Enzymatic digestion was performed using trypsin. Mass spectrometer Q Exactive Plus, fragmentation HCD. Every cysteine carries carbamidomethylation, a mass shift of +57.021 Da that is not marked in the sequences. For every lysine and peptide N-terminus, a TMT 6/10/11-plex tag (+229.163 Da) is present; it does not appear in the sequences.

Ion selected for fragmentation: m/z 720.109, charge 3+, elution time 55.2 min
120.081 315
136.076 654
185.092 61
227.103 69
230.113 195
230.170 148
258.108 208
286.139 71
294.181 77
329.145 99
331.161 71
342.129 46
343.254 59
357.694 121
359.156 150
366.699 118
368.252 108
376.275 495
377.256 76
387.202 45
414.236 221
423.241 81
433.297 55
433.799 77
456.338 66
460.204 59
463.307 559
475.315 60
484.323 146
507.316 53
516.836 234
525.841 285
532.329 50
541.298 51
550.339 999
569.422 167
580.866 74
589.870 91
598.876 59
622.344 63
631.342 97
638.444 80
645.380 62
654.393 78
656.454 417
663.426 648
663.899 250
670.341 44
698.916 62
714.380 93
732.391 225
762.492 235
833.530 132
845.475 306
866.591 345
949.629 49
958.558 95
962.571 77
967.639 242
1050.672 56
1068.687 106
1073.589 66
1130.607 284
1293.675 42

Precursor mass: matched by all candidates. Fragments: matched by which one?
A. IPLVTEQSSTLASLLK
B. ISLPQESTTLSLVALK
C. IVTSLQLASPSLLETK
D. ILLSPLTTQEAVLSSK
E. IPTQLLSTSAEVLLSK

Candidate D: ILLSPLTTQEAVLSSK. Counting the matched b and y ions gives 2 for A, 2 for B, 2 for C, 14 for D and 3 for E.

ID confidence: near certain
Interpreted peaks: {"internal-SP": 185.092, "internal-TQ": 230.113, "cleaved tag": 230.170, "internal-QE": 258.108, "internal-QEA": 329.145, "internal-TTQ": 331.161, "b1": 343.254, "internal-TQE": 359.156, "y1": 376.275, "b2": 456.338, "internal-TTQE": 460.204, "y2": 463.307, "y3-H2O": 532.329, "internal-PLTTQ": 541.298, "y3": 550.339, "b3": 569.422, "b4-H2O": 638.444, "b4": 656.454, "y4": 663.426, "internal-PLTTQE": 670.341, "y5": 762.492, "y6": 833.530, "b6": 866.591, "b7-H2O": 949.629, "y7": 962.571, "b7": 967.639, "b8-H2O": 1050.672, "b8": 1068.687}